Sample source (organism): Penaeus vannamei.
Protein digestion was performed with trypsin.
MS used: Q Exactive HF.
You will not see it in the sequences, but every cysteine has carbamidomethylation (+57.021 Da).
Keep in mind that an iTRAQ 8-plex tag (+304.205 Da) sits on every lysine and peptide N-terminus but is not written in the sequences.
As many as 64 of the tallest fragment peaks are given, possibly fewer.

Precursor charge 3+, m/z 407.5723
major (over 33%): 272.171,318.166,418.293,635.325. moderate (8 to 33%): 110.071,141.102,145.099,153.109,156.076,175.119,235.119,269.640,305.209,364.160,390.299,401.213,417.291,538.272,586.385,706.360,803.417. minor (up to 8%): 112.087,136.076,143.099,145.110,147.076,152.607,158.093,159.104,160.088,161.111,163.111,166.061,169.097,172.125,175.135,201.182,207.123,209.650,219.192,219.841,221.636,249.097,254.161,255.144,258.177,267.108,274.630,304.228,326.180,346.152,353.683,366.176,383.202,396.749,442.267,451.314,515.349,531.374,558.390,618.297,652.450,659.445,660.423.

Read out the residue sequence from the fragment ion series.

The neutral mass is 1219.695 Da for the 3+ precursor at m/z 407.5723.

y series (read from the C-terminus; start 19.018, water plus a proton):
y1 175.119: +156.101 = R
y2 272.171: +97.052 = P
y3 401.213: +129.042 = E
y4 538.272: +137.059 = H
y5 635.325: +97.053 = P
y6 706.360: +71.035 = A
y7 803.417: +97.057 = P
Delta (MH+ - last y): 417.29 = L/I with the terminal +304.21

Reading from the N-terminal end, the b series starts at a proton (1.007):
b1 418.293: +417.286 = L/I with the terminal +304.21
b2 515.349: +97.056 = P
b3 586.385: +71.036 = A

The assignment is LPAPHEPR, and calculation gives its mass as 1219.698 Da. These steps cannot tell L from I.

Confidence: 0.99
Matched peaks: 110.071 -> H immonium, 112.087 -> R-NH3 immonium, 141.102 -> int. PA-CO, 158.093 -> y1-NH3, 169.097 -> int. PA, 175.119 -> y1, 207.123 -> int. PH-CO, 235.119 -> int. PH, 249.097 -> int. HE-H2O, 254.161 -> y2-H2O, 255.144 -> y2-NH3, 267.108 -> int. HE, 269.640 -> y4++, 272.171 -> y2, 305.209 -> tag ion, 318.166 -> y5++, 346.152 -> int. PHE-H2O, 353.683 -> y6++, 364.160 -> int. PHE, 383.202 -> y3-H2O, 390.299 -> a1, 401.213 -> y3, 418.293 -> b1, 515.349 -> b2, 538.272 -> y4, 558.390 -> a3, 586.385 -> b3, 618.297 -> y5-NH3, 635.325 -> y5, 706.360 -> y6, 803.417 -> y7